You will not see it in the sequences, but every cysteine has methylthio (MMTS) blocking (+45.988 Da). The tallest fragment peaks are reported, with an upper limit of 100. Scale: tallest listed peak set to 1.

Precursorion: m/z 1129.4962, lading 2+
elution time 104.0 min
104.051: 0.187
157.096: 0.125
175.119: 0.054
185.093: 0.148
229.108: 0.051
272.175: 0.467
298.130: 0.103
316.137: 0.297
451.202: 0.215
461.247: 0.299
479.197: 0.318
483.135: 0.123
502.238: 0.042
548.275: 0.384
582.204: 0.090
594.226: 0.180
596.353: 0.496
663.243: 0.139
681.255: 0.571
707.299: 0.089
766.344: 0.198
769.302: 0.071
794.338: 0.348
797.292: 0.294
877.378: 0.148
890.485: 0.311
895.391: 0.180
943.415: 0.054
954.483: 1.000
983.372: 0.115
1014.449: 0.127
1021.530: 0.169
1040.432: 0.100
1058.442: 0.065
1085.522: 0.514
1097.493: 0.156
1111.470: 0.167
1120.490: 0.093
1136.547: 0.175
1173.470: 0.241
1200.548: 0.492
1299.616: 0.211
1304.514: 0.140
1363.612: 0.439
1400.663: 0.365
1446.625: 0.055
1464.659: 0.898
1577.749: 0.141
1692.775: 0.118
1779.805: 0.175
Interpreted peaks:
m/z 175.119: y1
m/z 272.175: y2
m/z 596.353: y5
m/z 954.483: y8
m/z 1085.522: y9
m/z 1200.548: y10
m/z 1363.612: y11
m/z 1464.659: y12
m/z 1577.749: y13
m/z 1692.775: y14
m/z 1779.805: y15
m/z 185.093: b2
m/z 316.137: b3
m/z 479.197: b4
m/z 681.255: b6
m/z 794.338: b7
m/z 895.391: b8
m/z 1058.442: b9
m/z 1173.470: b10
m/z 1304.514: b11
m/z 890.485: y8-CH4SO
m/z 1021.530: y9-CH4SO
m/z 1136.547: y10-CH4SO
m/z 1299.616: y11-CH4SO
m/z 1400.663: y12-CH4SO
m/z 663.243: b6-H2O
m/z 877.378: b8-H2O
m/z 1040.432: b9-H2O
m/z 157.096: a2
m/z 451.202: a4
m/z 766.344: a7
m/z 1120.490: precursor-H2O 2+
m/z 594.226: int. PMYSD
m/z 104.051: Imm-M
Proposed peptide: SPMYSDITYDMPNM[Oxidation]PNIPR
Estimated probability: 75%
Other candidates: SPMYSDITYDMP[Oxidation]NMPNIPR (25%)
Localization is not certain.
Protein: PHA domain (php-1, G3C8V5)

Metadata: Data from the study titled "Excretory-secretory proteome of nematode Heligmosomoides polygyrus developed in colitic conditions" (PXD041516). The sample comes from Heligmosomoides polygyrus bakeri. The study compares the excretory-secretory proteins of Heligmosomoides polygyrus bakeri fourth-stage larvae, males and females, that developed in mice with dextran sulphate sodium-induced colitis or in untreated control mice. Larvae were collected six days after infection, cultured by sex, and their secreted proteins identified by LC-MS/MS. Conditions of this sample: material: excretory-secretory products; time: L4 stage (6 days post infection). The sample was digested using trypsin. Acquisition was done on LTQ Orbitrap Elite.